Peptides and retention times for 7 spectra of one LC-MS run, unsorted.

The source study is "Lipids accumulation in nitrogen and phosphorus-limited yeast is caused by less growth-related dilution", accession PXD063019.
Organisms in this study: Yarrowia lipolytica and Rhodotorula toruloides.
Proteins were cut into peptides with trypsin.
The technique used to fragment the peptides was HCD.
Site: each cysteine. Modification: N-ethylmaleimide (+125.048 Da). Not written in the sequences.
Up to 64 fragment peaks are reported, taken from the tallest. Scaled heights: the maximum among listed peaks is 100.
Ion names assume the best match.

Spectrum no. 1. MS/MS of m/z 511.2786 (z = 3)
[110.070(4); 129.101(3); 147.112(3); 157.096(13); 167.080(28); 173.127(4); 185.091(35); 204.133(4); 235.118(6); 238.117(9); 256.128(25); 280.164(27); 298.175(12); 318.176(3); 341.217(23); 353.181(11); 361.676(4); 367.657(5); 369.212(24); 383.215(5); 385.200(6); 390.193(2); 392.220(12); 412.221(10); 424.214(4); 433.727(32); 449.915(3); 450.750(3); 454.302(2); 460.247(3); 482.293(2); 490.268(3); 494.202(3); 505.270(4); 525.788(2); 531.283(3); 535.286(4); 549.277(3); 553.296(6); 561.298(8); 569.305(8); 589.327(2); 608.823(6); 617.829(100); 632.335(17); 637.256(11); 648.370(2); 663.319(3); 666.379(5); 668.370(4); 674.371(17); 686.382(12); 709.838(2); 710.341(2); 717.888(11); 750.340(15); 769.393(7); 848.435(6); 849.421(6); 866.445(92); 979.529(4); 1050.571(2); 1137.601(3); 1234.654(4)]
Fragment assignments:
y1 147.11
y2 204.13
y3 318.18
y5 460.25
y6 561.30
y7 632.34
y8 769.39
y8(2+) 385.20
y9 866.45
y9(2+) 433.73
y10 979.53
y10(2+) 490.27
y11 1050.57
y11(2+) 525.79
y12 1137.60
y12(2+) 569.31
y13 1234.65
y13(2+) 617.83
y13(3+) 412.22
y14(2+) 674.37
y14(3+) 449.92
y15(2+) 717.89
b2 185.09
b3 298.18
b6 553.30
b7 666.38
b9(2+) 450.75
y1-H2O 129.10
y9-H2O 848.44
y9-NH3 849.42
y13-H2O(2+) 608.82
b2-H2O 167.08
b3-H2O 280.16
b6-H2O 535.29
b7-H2O 648.37
a2 157.10
parent-H2O(3+) 505.27
internal PH 235.12
internal PSA-H2O 238.12
internal PSA 256.13
internal LPSA 369.21
internal PHATAA 549.28
immonium H 110.07
Interpretation: PSLPSAIPHATAANGK, probability 99%
Elution time: 41.5 minutes

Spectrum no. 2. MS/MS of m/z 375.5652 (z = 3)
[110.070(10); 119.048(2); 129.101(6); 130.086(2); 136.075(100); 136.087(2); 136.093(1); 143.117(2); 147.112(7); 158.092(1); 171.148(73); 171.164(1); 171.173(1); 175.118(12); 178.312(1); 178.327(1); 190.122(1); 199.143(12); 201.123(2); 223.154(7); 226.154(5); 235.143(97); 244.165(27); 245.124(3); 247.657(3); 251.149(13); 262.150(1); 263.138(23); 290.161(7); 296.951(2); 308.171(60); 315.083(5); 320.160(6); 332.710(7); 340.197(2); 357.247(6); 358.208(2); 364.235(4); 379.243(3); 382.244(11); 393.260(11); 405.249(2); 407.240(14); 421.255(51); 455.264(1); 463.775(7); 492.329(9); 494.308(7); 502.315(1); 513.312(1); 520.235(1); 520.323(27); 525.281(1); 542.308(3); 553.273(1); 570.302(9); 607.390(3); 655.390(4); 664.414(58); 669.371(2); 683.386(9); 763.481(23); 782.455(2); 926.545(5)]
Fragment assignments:
y1 147.11
y2 244.17
y3 357.25
y4 494.31
y4(2+) 247.66
y5 607.39
y6 664.41
y6(2+) 332.71
y7 763.48
y7(2+) 382.24
y8 926.55
y8(2+) 463.78
y9(2+) 513.31
b2 199.14
y1-H2O 129.10
y1-NH3 130.09
y2-H2O 226.15
y8-NH3(2+) 455.26
a2 171.15
internal IH-CO 223.15
internal VY-CO 235.14
internal IH 251.15
internal VY 263.14
internal GIH 308.17
internal YVG 320.16
internal IHI 364.24
internal VGIH 407.24
internal GIHI 421.26
immonium H 110.07
immonium Y 136.08
Interpretation: VVYVGIHIPK, probability 99%
Elution time: 54.0 minutes

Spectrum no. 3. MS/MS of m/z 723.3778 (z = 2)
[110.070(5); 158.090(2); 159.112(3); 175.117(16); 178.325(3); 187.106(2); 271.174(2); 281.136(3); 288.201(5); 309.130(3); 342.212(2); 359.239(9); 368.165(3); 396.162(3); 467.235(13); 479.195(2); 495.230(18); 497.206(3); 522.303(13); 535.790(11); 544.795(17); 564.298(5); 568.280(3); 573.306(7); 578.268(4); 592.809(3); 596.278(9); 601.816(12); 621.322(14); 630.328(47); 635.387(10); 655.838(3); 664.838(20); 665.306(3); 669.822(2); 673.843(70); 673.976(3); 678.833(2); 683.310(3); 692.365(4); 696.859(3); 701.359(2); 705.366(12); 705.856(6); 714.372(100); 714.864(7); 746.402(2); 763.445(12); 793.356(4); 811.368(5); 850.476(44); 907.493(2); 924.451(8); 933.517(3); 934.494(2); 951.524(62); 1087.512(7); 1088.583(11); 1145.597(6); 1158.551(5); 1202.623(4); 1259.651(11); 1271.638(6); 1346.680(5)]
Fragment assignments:
y1 175.12
y2 288.20
y3 359.24
y4 522.30
y5 635.39
y6 763.45
y7 850.48
y8 951.52
y9 1088.58
y9(2+) 544.80
y10 1145.60
y10(2+) 573.31
y11 1202.62
y11(2+) 601.82
y12 1259.65
y12(2+) 630.33
y13 1346.68
y13(2+) 673.84
b2 187.11
b6 495.23
b7 596.28
b8 683.31
b9 811.37
b10 924.45
b11 1087.51
b12 1158.55
b13 1271.64
y1-NH3 158.09
y2-NH3 271.17
y3-NH3 342.21
y8-H2O 933.52
y8-NH3 934.49
y9-H2O(2+) 535.79
y10-H2O(2+) 564.30
y11-H2O(2+) 592.81
y12-H2O(2+) 621.32
y13-H2O(2+) 664.84
b7-H2O 578.27
b8-H2O 665.31
b9-H2O 793.36
a2 159.11
a6 467.24
a7 568.28
parent-H2O(2+) 714.37
parent-NH3(2+) 714.86
internal GGGH 309.13
immonium H 110.07
Interpretation: VSGGGHTSQLYALR, probability 99%
Elution time: 34.8 minutes

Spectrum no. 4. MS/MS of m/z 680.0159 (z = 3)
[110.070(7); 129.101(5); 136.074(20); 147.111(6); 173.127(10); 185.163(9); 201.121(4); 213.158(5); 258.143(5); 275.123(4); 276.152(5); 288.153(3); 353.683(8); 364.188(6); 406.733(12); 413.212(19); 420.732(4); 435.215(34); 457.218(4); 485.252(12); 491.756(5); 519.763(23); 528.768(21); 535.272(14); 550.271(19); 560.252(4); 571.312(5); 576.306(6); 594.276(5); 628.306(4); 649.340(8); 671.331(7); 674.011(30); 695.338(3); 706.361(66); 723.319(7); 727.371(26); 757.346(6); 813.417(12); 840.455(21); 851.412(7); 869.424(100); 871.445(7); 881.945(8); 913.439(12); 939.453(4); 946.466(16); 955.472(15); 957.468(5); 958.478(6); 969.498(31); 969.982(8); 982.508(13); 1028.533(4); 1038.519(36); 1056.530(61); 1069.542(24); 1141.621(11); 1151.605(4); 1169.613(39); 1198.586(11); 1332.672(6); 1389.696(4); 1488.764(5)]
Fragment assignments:
y1 147.11
y2 276.15
y3 413.21
y4 550.27
y5 649.34
y6 706.36
y6(2+) 353.68
y7 869.42
y7(2+) 435.22
y8 982.51
y8(2+) 491.76
y9 1069.54
y9(2+) 535.27
y10 1198.59
y15(2+) 913.44
y16(2+) 969.98
b2 213.16
b6 727.37
b6(2+) 364.19
b7 840.46
b7(2+) 420.73
b8 969.50
b8(2+) 485.25
b9 1056.53
b9(2+) 528.77
b10 1169.61
b11 1332.67
b12 1389.70
b13 1488.76
b14(2+) 813.42
b15(2+) 881.95
b16(2+) 946.47
y1-H2O 129.10
y2-H2O 258.14
y7-H2O 851.41
b9-H2O 1038.52
b9-H2O(2+) 519.76
b10-H2O 1151.61
b10-H2O(2+) 576.31
a2 185.16
a9 1028.53
a10 1141.62
parent-H2O(3+) 674.01
internal SI-CO 173.13
internal SI 201.12
internal HH 275.12
internal YGVH 457.22
immonium H 110.07
immonium Y 136.07
Interpretation: VLDRNELESIYGVHHEK, probability 99%
Elution time: 44.6 minutes

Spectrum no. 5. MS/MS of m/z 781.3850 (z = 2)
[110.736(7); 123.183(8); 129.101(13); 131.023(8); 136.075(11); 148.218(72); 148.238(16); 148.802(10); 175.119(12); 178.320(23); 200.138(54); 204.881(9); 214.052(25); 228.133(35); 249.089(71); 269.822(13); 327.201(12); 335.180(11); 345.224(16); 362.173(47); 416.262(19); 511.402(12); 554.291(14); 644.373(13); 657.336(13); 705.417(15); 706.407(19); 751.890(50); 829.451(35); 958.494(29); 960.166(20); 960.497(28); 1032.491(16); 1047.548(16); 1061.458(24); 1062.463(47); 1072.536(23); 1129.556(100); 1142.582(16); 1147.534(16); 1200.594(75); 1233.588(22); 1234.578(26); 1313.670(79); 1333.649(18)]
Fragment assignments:
y1 175.12
y3 345.22
y4 416.26
y6 644.37
y8 829.45
y9 958.49
y10 1072.54
y11 1129.56
y12 1200.59
y13 1313.67
y13(2+) 657.34
b2 249.09
b3 362.17
internal QV-CO 200.14
internal QV 228.13
Interpretation: TM[+15.9949]LAGNEGQVEAGLR, probability 99%
Elution time: 40.6 minutes

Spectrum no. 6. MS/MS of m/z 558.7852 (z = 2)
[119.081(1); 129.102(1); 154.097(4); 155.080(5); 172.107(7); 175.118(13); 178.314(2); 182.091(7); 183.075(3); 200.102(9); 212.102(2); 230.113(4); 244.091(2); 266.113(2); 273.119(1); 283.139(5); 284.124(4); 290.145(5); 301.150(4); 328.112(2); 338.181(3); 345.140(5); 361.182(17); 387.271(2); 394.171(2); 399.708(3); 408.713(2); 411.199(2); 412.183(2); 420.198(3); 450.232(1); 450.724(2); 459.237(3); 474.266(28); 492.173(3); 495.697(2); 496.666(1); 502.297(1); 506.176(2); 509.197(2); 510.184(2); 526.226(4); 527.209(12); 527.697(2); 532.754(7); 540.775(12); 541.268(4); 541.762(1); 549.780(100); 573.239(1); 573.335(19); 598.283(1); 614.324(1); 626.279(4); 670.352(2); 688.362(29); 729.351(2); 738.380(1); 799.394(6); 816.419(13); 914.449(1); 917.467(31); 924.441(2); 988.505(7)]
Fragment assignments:
y1 175.12
y2 290.15
y3 361.18
y4 474.27
y5 573.34
y6 688.36
y7 816.42
y7(2+) 408.71
y8 917.47
y8(2+) 459.24
y9 988.51
b2 200.10
b3 301.15
y2-NH3 273.12
y6-H2O 670.35
y7-NH3 799.39
y7-H2O(2+) 399.71
y8-H2O(2+) 450.23
y8-NH3(2+) 450.72
b2-H2O 182.09
b2-NH3 183.08
b3-H2O 283.14
b3-NH3 284.12
b4-H2O 411.20
b4-NH3 412.18
b5-H2O 526.23
b5-NH3 527.21
b6-NH3 626.28
b7-H2O 738.38
b9-H2O 924.44
a2 172.11
parent-H2O(2+) 549.78
internal TQ-H2O 212.10
internal TQ 230.11
internal QD 244.09
internal TQD 345.14
Interpretation: QATQDVLADR, probability 99%
Elution time: 30.0 minutes

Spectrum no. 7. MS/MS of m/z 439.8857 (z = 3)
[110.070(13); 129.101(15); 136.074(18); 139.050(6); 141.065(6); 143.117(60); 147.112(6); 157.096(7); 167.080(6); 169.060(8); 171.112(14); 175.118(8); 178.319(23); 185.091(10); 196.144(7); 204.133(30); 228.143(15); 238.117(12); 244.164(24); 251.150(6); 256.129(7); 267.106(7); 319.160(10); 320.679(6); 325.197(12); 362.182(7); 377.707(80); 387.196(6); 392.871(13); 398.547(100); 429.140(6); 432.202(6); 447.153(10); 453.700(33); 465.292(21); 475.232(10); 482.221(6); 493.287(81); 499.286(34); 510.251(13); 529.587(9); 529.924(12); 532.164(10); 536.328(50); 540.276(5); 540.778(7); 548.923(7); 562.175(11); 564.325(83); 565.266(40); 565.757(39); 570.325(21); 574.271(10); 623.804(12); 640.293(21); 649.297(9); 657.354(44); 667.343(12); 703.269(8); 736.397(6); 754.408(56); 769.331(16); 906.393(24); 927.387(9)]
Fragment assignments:
y1 147.11
y2 204.13
y3 319.16
y4 482.22
y6 640.29
y7 769.33
y8 906.39
y8(2+) 453.70
y10(2+) 574.27
y11(2+) 623.80
b2 171.11
y1-H2O 129.10
y10-H2O(2+) 565.27
y10-NH3(2+) 565.76
a2 143.12
immonium H 110.07
immonium Y 136.07
Interpretation: AVQIHESAYDGK, probability 99%
Probable second peptide in the scan: RAPPAAPSAPSAPK [z=3] - b2 228.14, y2 244.16, b3 325.20, b5 493.29, y5 499.29, b6 564.33, y6 570.33, y7 657.35, y8 754.41
Elution time: 24.3 minutes